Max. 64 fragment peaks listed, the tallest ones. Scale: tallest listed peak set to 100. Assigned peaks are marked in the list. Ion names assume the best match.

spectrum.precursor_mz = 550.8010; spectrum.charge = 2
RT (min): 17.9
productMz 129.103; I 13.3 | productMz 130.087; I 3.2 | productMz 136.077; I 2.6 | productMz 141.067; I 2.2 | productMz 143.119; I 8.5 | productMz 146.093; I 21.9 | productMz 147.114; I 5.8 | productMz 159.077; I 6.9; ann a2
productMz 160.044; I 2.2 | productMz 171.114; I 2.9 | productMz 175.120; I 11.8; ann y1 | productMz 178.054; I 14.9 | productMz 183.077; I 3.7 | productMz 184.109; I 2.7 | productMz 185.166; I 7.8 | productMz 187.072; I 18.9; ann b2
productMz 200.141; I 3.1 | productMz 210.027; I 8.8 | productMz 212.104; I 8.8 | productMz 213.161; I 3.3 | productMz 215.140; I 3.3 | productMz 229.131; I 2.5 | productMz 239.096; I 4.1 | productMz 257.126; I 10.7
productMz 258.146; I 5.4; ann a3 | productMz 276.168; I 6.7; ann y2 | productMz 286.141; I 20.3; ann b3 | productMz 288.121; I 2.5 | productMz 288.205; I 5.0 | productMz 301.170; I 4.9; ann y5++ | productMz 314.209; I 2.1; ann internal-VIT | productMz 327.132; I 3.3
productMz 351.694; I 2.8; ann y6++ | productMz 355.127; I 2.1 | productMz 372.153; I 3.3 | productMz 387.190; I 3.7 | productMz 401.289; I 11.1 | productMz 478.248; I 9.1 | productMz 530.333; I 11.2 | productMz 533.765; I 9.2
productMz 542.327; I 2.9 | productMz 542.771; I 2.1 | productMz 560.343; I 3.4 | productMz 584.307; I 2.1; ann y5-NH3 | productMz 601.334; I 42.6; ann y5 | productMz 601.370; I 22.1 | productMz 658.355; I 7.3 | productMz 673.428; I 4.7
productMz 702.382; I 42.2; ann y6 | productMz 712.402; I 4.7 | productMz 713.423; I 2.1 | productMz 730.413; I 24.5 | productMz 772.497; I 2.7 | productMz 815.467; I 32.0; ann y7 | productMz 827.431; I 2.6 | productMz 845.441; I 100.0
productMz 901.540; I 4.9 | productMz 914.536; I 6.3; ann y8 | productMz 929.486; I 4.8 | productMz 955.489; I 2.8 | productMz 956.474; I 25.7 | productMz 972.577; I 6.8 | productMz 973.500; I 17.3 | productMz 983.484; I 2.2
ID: GEVITPVETR - very strong, 99%
Modified residues: none; Formula: C47H81N13O17; Monoisotopic mass: 1099.5873 Da; Mass error: +0.1 ppm; Intensity explained: 32%; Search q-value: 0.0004
Likely also present: KAEVIATLQK (2+), giving y1 147.11, b2 200.14, y5 560.34, y6 673.43, b7 713.42, y7 772.50, y8 901.54, y9 972.58

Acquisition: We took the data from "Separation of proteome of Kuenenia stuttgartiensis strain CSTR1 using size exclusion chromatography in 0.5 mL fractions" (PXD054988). Material from Candidatus Kuenenia stuttgartensis was analysed. Recorded for this sample: run type: fraction series; strain: CSTR1; material: cell extract; extract: size exclusion fraction F4 (0.5 mL); fraction: F4. Peptides were generated by digestion with trypsin. The mass spectrometer used was Orbitrap Fusion, with HCD as the fragmentation method.